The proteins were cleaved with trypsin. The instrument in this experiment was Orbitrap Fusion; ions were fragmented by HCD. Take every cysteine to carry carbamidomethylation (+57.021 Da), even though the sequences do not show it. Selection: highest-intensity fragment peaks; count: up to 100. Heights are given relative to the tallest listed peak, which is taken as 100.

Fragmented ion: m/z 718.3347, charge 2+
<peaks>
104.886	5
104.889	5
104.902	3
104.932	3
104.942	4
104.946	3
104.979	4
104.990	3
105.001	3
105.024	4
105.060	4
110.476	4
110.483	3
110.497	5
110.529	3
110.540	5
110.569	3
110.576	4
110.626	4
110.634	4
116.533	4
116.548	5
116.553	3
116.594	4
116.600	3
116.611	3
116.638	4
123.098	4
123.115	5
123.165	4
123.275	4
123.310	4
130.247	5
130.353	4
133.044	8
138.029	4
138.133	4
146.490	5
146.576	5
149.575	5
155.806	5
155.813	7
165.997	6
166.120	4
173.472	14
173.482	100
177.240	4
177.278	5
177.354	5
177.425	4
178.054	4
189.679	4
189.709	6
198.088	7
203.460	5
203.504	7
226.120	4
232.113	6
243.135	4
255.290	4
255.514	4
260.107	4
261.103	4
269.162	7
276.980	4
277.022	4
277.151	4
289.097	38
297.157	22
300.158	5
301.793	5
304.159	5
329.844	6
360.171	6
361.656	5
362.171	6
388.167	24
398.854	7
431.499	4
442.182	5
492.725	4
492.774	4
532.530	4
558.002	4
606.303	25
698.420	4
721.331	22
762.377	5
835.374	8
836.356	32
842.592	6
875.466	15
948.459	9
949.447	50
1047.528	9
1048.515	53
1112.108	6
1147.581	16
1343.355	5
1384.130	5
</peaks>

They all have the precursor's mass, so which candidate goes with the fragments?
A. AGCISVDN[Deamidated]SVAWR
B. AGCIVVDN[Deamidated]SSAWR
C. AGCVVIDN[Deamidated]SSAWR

Candidate C. Matching b and y ions: 2 for A, 5 for B and 8 for C.

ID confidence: 99%
Peak identities: imm C(cam) (133.044), a3 (261.103), b3 (289.097), a4 (360.171), b4 (388.167), y5 (606.303), y6 (721.331), y7 (836.356), y8 (949.447), y9 (1048.515), y10 (1147.581)